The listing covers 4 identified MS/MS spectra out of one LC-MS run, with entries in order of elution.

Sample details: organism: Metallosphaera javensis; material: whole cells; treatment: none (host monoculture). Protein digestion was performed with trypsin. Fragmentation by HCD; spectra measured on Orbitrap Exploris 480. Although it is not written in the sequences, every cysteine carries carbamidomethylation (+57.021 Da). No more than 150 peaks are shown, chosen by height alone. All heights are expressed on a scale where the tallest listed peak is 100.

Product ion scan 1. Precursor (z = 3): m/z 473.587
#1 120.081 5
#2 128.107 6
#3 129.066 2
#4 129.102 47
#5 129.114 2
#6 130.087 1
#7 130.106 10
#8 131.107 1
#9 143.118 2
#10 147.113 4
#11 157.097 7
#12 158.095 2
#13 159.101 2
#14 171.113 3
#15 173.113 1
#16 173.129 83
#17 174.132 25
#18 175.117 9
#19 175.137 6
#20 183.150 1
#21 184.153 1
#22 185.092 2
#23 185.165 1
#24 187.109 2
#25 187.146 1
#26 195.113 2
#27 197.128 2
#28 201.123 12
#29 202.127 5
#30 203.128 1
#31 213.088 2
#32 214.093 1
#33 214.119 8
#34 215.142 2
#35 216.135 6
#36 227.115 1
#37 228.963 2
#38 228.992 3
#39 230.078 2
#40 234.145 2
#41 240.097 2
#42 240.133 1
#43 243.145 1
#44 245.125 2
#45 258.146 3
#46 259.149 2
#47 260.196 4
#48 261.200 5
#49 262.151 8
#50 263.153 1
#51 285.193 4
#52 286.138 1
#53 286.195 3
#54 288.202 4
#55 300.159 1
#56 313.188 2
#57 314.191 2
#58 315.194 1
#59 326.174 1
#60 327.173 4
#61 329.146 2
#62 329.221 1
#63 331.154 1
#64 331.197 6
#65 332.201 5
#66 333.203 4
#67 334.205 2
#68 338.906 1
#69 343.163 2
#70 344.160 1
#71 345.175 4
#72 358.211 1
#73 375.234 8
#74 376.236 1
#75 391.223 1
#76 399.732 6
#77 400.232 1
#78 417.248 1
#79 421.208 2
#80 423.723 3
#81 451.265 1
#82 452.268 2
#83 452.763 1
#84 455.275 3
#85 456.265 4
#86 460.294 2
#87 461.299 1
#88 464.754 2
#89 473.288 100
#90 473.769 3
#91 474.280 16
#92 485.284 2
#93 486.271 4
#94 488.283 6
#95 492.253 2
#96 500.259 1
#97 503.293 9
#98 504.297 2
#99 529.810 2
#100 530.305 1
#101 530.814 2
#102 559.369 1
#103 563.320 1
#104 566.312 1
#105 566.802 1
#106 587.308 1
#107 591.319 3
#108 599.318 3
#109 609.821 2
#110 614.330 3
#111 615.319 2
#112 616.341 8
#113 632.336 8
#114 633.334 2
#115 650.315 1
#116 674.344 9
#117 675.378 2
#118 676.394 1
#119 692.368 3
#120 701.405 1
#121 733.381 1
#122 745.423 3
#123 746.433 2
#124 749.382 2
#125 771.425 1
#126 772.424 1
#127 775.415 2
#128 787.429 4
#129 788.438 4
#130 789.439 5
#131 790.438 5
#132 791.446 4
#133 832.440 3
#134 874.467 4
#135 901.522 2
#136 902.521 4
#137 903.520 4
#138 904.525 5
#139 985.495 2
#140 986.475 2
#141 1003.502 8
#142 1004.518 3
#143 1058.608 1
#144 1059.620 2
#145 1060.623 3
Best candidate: SLSKEELEQLSR
Assignment confidence: confident, 99%
Annotated peaks: 129.11 [immonium R] | 158.10 [y1-NH3] | 173.13 [a2] | 174.13 [a2 isotope] | 175.12 [y1] | 175.14 [a2 2nd isotope] | 201.12 [b2] | 216.14 [int(SK)] | 240.13 [int(KE-H2O)] | 243.15 [y4-H2O(2+)] | 245.13 [y2-NH3] | 258.15 [int(KE)] | 262.15 [y2] | 263.15 [y2 isotope] | 329.22 [int(LSK)] | 345.18 [int(SKE)] | 358.21 [y3-NH3] | 375.23 [y3] | 376.24 [y3 isotope] | 485.28 [y4-H2O] | 486.27 [y4-NH3] | 503.29 [y4] | 504.30 [y4 isotope] | 566.31 [y9(2+)] | 609.82 [y10(2+)] | 614.33 [y5-H2O] | 615.32 [y5-NH3] | 632.34 [y5] | 633.33 [y5 isotope] | 674.34 [b6] | 745.42 [y6] | 787.43 [b7] | 788.44 [b7 isotope] | 874.47 [y7] | 985.50 [y8-H2O] | 986.48 [y8-NH3] | 1003.50 [y8]

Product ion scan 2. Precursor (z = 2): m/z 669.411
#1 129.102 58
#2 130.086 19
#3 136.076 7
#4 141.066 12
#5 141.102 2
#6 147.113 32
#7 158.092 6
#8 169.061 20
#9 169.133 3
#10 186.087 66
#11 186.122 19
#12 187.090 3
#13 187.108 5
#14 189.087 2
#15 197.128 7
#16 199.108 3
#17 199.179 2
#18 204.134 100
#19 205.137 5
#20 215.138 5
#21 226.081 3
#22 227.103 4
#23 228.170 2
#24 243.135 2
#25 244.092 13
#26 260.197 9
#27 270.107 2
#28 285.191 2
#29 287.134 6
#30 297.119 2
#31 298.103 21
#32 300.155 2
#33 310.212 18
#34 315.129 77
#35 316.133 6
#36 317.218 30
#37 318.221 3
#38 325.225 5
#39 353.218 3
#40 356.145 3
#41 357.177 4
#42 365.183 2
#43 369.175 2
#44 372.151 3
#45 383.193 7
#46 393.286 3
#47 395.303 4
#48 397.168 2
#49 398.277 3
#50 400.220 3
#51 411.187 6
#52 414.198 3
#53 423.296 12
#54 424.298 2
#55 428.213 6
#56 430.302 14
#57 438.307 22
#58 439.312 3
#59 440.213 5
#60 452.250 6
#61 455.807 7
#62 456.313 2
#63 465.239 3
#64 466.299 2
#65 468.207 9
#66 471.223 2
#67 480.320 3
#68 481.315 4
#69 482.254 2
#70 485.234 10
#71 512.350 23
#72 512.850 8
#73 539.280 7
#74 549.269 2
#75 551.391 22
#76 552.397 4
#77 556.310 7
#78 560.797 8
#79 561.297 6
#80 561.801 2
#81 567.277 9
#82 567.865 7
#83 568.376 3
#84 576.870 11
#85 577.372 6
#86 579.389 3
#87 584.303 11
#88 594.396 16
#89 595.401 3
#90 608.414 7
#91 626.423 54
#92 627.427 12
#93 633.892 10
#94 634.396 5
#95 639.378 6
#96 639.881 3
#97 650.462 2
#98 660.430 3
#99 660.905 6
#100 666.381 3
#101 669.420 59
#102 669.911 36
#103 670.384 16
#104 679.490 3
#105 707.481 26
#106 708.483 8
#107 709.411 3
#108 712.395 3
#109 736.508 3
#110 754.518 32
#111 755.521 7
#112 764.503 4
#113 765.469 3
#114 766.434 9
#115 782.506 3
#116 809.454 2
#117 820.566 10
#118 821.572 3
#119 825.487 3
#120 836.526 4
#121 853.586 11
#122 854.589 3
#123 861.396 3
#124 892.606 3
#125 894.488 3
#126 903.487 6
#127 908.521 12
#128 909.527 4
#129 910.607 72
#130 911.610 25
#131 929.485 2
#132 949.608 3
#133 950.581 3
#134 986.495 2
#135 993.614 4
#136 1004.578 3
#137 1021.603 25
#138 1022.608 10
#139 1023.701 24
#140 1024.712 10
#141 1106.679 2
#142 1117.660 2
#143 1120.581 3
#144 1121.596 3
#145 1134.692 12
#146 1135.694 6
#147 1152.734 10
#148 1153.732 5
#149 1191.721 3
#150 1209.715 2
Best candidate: ANELGVKPVLIGK
Assignment confidence: confident, 99%
Annotated peaks: 129.10 [y1-H2O] | 130.09 [y1-NH3] | 147.11 [y1] | 158.09 [a2] | 169.06 [b2-NH3] | 169.13 [int(PV-CO)] | 186.09 [b2] | 186.12 [y2-H2O] | 187.09 [b2 isotope] | 187.11 [y2-NH3] | 197.13 [int(PV)] | 204.13 [y2] | 205.14 [y2 isotope] | 215.14 [int(EL-CO)] | 226.08 [int(NE-H2O)] | 228.17 [int(VK)] | 243.14 [int(EL)] | 244.09 [int(NE)] | 285.19 [int(GVK)] | 287.13 [a3] | 297.12 [b3-H2O] | 298.10 [b3-NH3] | 300.16 [int(ELG)] | 310.21 [int(PVL)] | 315.13 [b3] | 316.13 [b3 isotope] | 317.22 [y3] | 318.22 [y3 isotope] | 325.23 [int(VKP)] | 357.18 [int(NEL)] | 398.28 [int(LGVK)] | 400.22 [a4] | 411.19 [b4-NH3] | 414.20 [int(NELG)] | 423.30 [int(PVLI)] | 424.30 [int(PVLI) isotope] | 428.21 [b4] | 430.30 [y4] | 438.31 [int(KPVL)] | 439.31 [int(KPVL) isotope] | 455.81 [y9(2+)] | 456.31 [y9(2+) isotope] | 468.21 [b5-NH3] | 480.32 [int(PVLIG)] | 485.23 [b5] | 512.35 [y10(2+)] | 512.85 [y10(2+) isotope] | 556.31 [a6] | 567.28 [b6-NH3] | 567.87 [y11-H2O(2+)] | 576.87 [y11(2+)] | 577.37 [y11(2+) isotope] | 584.30 [b6] | 626.42 [y6] | 627.43 [y6 isotope] | 633.89 [y12(2+)] | 634.40 [y12(2+) isotope] | 712.40 [b7] | 754.52 [y7] | 755.52 [y7 isotope] | 809.45 [b8] | 853.59 [y8] | 854.59 [y8 isotope] | 908.52 [b9] | 909.53 [b9 isotope] | 910.61 [y9] | 911.61 [y9 isotope] | 993.61 [a10] | 1004.58 [b10-NH3] | 1021.60 [b10] | 1022.61 [b10 isotope] | 1117.66 [b11-NH3] | 1134.69 [b11] | 1135.69 [b11 isotope] | 1152.73 [y11] | 1153.73 [y11 isotope]

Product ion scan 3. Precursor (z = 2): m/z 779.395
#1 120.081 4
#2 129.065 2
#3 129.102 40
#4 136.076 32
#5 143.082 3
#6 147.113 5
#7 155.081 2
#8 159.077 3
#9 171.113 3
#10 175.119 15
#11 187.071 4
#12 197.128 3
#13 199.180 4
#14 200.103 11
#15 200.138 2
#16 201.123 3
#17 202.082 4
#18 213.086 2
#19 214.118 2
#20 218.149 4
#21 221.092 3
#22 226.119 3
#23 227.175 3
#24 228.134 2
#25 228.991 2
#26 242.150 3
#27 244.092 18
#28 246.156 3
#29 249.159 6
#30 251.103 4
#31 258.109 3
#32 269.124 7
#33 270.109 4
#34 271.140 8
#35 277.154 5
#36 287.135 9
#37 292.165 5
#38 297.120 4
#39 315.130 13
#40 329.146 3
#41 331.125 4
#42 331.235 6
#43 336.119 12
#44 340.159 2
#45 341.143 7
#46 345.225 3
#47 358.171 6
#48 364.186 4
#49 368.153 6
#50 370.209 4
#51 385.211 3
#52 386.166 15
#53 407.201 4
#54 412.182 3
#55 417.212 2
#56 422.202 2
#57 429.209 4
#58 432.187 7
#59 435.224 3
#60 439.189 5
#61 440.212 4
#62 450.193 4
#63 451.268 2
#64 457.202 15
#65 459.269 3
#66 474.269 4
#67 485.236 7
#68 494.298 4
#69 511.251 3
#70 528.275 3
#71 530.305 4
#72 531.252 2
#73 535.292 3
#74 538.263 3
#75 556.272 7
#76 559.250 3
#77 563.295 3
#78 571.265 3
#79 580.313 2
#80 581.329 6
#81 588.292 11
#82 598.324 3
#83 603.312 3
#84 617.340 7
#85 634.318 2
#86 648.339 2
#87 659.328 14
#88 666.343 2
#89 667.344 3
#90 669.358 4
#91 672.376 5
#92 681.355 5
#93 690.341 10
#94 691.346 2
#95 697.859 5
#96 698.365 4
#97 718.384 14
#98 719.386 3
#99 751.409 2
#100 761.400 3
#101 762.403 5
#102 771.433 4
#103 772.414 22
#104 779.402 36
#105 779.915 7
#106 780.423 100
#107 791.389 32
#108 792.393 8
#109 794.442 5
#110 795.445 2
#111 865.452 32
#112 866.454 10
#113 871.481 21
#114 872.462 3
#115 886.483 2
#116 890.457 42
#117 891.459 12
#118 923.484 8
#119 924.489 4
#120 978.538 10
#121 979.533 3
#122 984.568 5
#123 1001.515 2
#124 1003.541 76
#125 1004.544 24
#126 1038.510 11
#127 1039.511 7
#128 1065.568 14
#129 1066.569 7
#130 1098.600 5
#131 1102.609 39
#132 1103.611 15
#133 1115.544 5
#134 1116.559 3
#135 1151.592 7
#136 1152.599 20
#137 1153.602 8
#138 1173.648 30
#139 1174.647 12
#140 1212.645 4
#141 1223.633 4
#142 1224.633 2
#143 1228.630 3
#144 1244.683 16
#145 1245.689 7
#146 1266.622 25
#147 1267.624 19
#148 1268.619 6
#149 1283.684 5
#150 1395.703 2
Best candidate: YKDLDELTEIYR
Assignment confidence: fairly confident, 90%
Annotated peaks: 136.08 [immonium Y] | 175.12 [y1] | 292.17 [b2] | 451.27 [y3] | 511.25 [y8-NH3(2+)] | 580.31 [y4] | 681.36 [y5] | 697.86 [y11(2+)] | 698.37 [y11(2+) isotope] | 794.44 [y6] | 795.45 [y6 isotope] | 923.48 [y7] | 924.49 [y7 isotope] | 1038.51 [y8] | 1039.51 [y8 isotope] | 1151.59 [y9] | 1266.62 [y10] | 1267.62 [y10 isotope] | 1268.62 [y10 2nd isotope]

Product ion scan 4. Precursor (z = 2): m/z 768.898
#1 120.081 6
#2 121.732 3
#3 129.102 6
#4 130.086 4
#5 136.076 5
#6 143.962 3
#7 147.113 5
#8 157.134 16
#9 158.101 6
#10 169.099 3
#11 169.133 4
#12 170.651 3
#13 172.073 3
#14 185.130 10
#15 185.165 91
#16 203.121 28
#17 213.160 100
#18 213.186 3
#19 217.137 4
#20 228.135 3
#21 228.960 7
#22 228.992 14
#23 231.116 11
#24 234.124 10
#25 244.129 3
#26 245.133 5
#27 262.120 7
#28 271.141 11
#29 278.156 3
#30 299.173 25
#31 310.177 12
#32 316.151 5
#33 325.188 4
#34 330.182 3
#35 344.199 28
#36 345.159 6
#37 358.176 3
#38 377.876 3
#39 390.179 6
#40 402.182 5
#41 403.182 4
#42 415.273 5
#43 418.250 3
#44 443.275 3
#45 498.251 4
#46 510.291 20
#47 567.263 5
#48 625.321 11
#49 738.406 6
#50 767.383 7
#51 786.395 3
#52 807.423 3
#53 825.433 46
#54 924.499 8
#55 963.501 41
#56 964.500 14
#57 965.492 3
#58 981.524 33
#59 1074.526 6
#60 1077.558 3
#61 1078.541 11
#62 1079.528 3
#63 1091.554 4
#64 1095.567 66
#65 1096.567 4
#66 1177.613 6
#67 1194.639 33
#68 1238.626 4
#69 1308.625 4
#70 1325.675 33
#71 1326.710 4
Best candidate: AINFQPVSLTGMMK
Assignment confidence: confident, 99%
Annotated peaks: 120.08 [immonium F] | 129.10 [y1-H2O] | 130.09 [y1-NH3] | 147.11 [y1] | 157.13 [a2] | 185.13 [b2] | 278.16 [y2] | 299.17 [b3] | 567.26 [y5] | 963.50 [y9] | 964.50 [y9 isotope] | 1074.53 [y10-NH3] | 1091.55 [y10] | 1238.63 [y11]
Likely co-fragmented peptide: VIMVNGVSLDSLYK, charge 2, m/z 769.42; its peaks: 213.16 [b2] | 310.18 [y2] | 344.20 [b3] | 510.29 [y4] | 625.32 [y5] | 738.41 [y6] | 825.43 [y7] | 981.52 [y9] | 1095.57 [y10] | 1194.64 [y11] | 1325.68 [y12]